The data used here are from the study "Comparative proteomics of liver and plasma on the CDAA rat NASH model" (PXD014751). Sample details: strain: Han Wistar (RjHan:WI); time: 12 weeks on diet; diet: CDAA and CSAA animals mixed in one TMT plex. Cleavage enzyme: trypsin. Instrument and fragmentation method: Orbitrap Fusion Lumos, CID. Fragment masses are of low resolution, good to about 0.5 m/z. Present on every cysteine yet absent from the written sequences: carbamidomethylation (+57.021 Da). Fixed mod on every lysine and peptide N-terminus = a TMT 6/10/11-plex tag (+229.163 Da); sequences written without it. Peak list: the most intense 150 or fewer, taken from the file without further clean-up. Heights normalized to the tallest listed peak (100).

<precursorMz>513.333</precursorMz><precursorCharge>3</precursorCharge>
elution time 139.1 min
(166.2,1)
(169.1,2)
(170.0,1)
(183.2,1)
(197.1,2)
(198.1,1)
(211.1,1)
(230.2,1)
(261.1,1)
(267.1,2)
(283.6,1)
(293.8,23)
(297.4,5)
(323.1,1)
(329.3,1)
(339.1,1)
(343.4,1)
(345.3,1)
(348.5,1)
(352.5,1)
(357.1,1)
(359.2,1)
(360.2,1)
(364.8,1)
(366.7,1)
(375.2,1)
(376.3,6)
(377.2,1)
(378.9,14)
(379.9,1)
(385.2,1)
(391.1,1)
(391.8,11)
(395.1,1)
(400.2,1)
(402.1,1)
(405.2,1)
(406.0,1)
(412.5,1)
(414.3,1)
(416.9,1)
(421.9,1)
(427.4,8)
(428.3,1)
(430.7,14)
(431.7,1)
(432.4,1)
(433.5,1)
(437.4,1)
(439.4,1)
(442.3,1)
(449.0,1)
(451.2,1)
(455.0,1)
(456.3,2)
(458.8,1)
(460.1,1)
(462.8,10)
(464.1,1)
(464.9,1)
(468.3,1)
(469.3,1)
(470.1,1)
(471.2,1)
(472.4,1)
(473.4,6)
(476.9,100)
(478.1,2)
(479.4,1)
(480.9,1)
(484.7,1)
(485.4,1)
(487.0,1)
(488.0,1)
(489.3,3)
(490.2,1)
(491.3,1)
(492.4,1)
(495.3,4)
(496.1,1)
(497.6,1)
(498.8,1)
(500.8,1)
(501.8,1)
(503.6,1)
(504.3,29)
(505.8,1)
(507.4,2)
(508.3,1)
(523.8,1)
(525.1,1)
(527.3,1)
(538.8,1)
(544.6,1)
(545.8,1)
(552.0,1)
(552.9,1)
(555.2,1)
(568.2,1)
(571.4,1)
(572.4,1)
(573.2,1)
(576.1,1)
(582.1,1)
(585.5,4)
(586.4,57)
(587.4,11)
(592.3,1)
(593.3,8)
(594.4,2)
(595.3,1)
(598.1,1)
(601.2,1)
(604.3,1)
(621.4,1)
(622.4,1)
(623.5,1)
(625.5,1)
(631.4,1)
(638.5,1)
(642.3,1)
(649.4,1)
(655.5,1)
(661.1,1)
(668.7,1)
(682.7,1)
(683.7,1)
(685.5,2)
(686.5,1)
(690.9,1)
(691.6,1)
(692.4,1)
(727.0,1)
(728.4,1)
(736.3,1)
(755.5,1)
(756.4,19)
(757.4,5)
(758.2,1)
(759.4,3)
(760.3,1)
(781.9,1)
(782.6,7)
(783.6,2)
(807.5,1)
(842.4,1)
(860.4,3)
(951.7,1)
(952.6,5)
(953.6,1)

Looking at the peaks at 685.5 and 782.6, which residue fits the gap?
Gap: 97.1 | Match: proline (P) | Residue mass: 97.1

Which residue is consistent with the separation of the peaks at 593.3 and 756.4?
The two peaks differ by 163.1; this matches tyrosine (Y), residue mass 163.1.

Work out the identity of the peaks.
376.3 (y1 +K) | 489.3 (y2 +I) | 586.4 (y3 +P) | 293.8 (y3++) | 685.5 (y4 +V) | 782.6 (y5 +P) | 391.8 (y5++) | 473.4 (y6++ +Y) | 593.3 (b3 +LIH) | 297.4 (b3++) | 756.4 (b4 +Y) | 378.9 (b4++) | 427.4 (b5++ +P) | 952.6 (b6 +V) | 476.9 (b6++) | 377.2 (y1 13C) | 490.2 (y2 13C) | 587.4 (y3 13C) | 594.4 (b3 13C) | 686.5 (y4 13C) | 757.4 (b4 13C) | 783.6 (y5 13C) | 953.6 (b6 13C)

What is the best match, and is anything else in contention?
LIHYPVPIK, confident

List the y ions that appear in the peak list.
y1, y2, y3, y4, y5 and y6.

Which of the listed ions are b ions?
b3, b4, b5 and b6.